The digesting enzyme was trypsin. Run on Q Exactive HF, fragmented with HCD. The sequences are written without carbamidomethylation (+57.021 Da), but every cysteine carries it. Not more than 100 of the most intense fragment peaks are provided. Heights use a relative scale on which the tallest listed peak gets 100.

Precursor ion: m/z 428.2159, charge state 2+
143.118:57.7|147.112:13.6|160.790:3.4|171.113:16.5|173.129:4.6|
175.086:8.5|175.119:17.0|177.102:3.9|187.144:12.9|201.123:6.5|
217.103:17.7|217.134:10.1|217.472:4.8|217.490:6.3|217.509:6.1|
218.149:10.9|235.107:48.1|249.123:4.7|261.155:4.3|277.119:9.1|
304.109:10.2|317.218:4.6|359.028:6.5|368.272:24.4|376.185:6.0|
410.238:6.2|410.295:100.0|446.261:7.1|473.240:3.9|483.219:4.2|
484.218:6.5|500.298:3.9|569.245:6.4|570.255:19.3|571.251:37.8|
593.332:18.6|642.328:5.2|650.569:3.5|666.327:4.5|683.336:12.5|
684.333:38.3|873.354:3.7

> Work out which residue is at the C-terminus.
Residue: lysine (K).

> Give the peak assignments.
{"y1": 147.112, "y2-NH3": 201.123, "y2": 218.149, "a2": 235.107, "y3": 317.218, "y4": 446.261, "y5": 593.332}

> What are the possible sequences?
#1 DFFEVAK (0.99)

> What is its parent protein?
Exocyst complex component 1 (EXOC1, F1MC63), residues 449 to 455.